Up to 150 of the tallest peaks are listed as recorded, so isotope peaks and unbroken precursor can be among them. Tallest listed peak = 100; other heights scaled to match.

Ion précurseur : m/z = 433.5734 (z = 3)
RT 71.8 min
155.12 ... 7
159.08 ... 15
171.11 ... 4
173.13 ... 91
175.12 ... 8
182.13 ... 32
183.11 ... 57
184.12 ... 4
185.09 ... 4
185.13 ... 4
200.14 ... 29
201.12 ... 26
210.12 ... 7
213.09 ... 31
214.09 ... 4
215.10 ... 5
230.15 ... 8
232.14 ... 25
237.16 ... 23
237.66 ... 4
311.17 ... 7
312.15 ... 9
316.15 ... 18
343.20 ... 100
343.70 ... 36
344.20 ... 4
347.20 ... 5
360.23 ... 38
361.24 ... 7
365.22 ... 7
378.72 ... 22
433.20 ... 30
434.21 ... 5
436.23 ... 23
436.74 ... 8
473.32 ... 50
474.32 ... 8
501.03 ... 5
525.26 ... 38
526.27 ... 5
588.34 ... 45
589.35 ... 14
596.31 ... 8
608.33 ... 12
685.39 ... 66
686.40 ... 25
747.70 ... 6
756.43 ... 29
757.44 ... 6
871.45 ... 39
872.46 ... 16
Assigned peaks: 175.12 (y1), 232.14 (y2), 360.23 (y3), 473.32 (y4), 237.16 (y4++), 588.34 (y5), 685.39 (y6), 343.20 (y6++), 756.43 (y7), 378.72 (y7++), 871.45 (y8), 436.23 (y8++), 210.12 (b2-H2O), 311.17 (b3-H2O), 312.15 (b3-NH3), 525.26 (b5-H2O), 200.14 (a2), 173.13 (internal VT-CO), 183.11 (internal VT-H2O), 185.09 (internal PD-CO), 201.12 (internal VT), 213.09 (internal PD), 215.10 (internal VD), 316.15 (internal TVD), 184.12 (internal VT-H2O isotope), 214.09 (internal PD isotope), 237.66 (y4++ isotope), 343.70 (y6++ isotope), 344.20 (y6++ 2nd isotope), 361.24 (y3 isotope), 436.74 (y8++ isotope), 474.32 (y4 isotope), 526.27 (b5-H2O isotope), 589.35 (y5 isotope), 686.40 (y6 isotope), 757.44 (y7 isotope), 872.46 (y8 isotope)
Peptide candidates:
1) QVTVDAPDIKGR	99%
Explained intensity: 86%; Bonds covered: 8 of 11; Observed mass: 1297.698 Da

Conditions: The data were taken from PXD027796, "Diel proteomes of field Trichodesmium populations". Sample conditions: organism: Trichodesmium; material: colonies of mixed morphology; setting: open ocean surface, subtropical Atlantic; extract: SDS protein extract, tryptic digest. The protease used was trypsin. Instrument = Q Exactive HF.